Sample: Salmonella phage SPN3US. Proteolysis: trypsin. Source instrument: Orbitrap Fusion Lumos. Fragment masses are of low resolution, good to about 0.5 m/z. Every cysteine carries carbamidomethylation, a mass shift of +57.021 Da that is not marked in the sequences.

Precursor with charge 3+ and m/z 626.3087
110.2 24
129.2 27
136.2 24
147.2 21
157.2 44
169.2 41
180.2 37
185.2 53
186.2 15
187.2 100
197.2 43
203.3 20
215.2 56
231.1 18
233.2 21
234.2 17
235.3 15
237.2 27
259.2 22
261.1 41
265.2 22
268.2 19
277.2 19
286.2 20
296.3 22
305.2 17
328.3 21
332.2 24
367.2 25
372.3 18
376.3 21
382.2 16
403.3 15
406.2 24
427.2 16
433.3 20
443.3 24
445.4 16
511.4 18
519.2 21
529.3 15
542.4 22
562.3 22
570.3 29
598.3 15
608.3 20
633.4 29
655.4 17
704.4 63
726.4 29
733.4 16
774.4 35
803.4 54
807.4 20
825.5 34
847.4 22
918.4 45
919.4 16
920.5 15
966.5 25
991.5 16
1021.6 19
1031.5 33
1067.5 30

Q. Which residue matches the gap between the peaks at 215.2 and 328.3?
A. The gap amounts to 113.1; the matching residue is leucine or isoleucine (L/I) at residue mass 113.1.

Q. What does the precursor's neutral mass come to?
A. Neutral mass = 3 × (m/z − 1.00728) = 1875.904 Da.

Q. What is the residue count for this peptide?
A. 16 residues long.

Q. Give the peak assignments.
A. y1+ +K 147.2, y4+ +ANT 433.3, y5+ +H 570.3, y7+ +NY 847.4, y8+ +A 918.4, y9+ +I 1031.5, b2+ +DV 215.2, b3+ +L 328.3, y2-NH3+ 231.1, a2+ 187.2, y6++ or b6++ 367.2, y6+ or b6+ 733.4, immonium H 110.2, immonium Y 136.2, y8+ 13C 919.4

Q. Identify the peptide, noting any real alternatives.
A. DVLM[+15.9949]EEIIANYHANTK (confidence 99%)

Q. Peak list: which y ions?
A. y1, y4, y5, y7, y8 and y9.

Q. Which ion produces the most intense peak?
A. That peak, m/z 187.2, is a2+: the first 2 residues (DV), charge 1+, minus CO.